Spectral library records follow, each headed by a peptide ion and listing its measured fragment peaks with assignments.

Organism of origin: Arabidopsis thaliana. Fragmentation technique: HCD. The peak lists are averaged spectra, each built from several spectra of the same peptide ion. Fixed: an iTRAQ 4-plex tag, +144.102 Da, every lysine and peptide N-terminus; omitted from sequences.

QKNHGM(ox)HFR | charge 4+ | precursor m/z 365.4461
{110.07, 100} [imm H];
{330.21, 69} [b3++];
{322.19, 51} [y2];
{256.83, 47};
{175.12, 41} [y1];
{384.74, 32};
{316.21, 31};
{230.13, 30} [y3++];
{251.15, 28};
{459.24, 26} [y3];
{145.11, 16} [intact tag];
{599.30, 14} [y5-CH4SO];
{376.23, 12};
{427.25, 12} [b5++];
{260.48, 11};
{542.28, 11} [y4-CH4SO];
{266.16, 11} [b4+++];
{305.16, 10} [y2-NH3];
{190.10, 10};
{307.70, 10};
{285.13, 9} [HF internal];
{158.09, 9} [y1-NH3];
{221.10, 9};
{273.18, 9};
{295.66, 8};
{163.12, 8};
{304.17, 8} [y2-H2O];
{398.74, 8} [b4++];
{390.22, 8} [b4-NH3++];
{260.11, 7};
{259.19, 7};
{291.21, 7};
{257.14, 6} [HF-CO internal];
{442.22, 6} [y3-NH3];
{278.12, 6};
{250.83, 6};
{340.53, 6};
{498.28, 6};
{301.20, 5};
{401.26, 5};
{193.11, 5};
{624.37, 5};
{384.24, 5};
{281.70, 4};
{468.77, 4};
{329.71, 4};
{228.18, 4};
{157.11, 4} [y1-H2O];
{101.09, 3};
{195.09, 3} [HG internal];
{256.50, 3};
{245.17, 3} [a1]
Probability correct: 99%

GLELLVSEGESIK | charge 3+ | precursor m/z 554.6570
{444.26, 100} [b3];
{557.34, 91} [b4];
{291.21, 73} [y1];
{670.42, 39} [b5];
{491.33, 22} [y3];
{404.30, 20} [y2];
{315.21, 19} [b2];
{217.08, 17} [SE internal];
{529.35, 16} [a4];
{677.39, 14} [y5];
{102.05, 13} [imm E];
{189.09, 12} [SE-CO internal];
{274.10, 10} [SEG internal];
{416.26, 9} [a3];
{187.07, 8} [EG internal];
{287.22, 8} [a2];
{199.07, 7} [SE-H2O internal];
{202.13, 7} [b1];
{642.42, 6} [a5];
{173.13, 5};
{171.08, 5};
{126.05, 5};
{159.08, 5} [EG-CO internal];
{145.11, 5} [intact tag];
{256.09, 4} [SEG-H2O internal];
{154.05, 4};
{169.10, 4};
{130.05, 4};
{620.37, 4} [y4];
{170.04, 3}
Probability correct: 99%

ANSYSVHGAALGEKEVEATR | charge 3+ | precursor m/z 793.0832
{110.07, 100} [imm H];
{649.31, 56} [b5-H2O];
{480.74, 36} [b8++];
{399.21, 35} [b3-H2O];
{145.11, 34} [intact tag];
{748.38, 33} [b6-H2O];
{175.12, 33} [y1];
{667.32, 25} [b5];
{562.27, 23} [b4-H2O];
{452.23, 23} [b7++];
{195.09, 23} [HG internal];
{347.20, 23} [y3];
{1162.62, 22} [y9];
{417.22, 21} [b3];
{216.15, 19} [b1];
{188.15, 17} [a1];
{575.31, 16} [y5];
{389.23, 14} [a3];
{516.26, 14} [b9++];
{444.58, 13};
{580.28, 12} [b4];
{806.43, 12} [y14++];
{330.19, 12} [b2];
{552.29, 11} [a4];
{248.11, 11};
{976.55, 11} [y7];
{136.08, 11} [imm Y];
{638.35, 10} [y10++];
{1163.63, 10} [y9 isotope];
{737.90, 10} [y13++];
{766.39, 9} [b6];
{266.13, 9} [HGA internal];
{337.16, 9} [HGAA internal];
{581.81, 9} [y9++];
{158.09, 8} [y1-NH3];
{1275.70, 8} [y10];
{704.36, 8} [y6];
{1474.80, 7} [y13];
{476.25, 7} [y4];
{488.78, 6} [y7++];
{900.50, 6};
{291.21, 6};
{534.28, 6};
{228.18, 6};
{806.93, 5} [y14++ isotope];
{402.25, 5} [EK internal];
{223.08, 5};
{259.14, 5} [y2-NH3];
{101.09, 5};
{237.14, 4} [VH internal];
{223.11, 4};
{1585.27, 4};
{320.12, 4};
{459.27, 4} [GEK internal];
{771.45, 4};
{502.26, 4}
Probability correct: 99%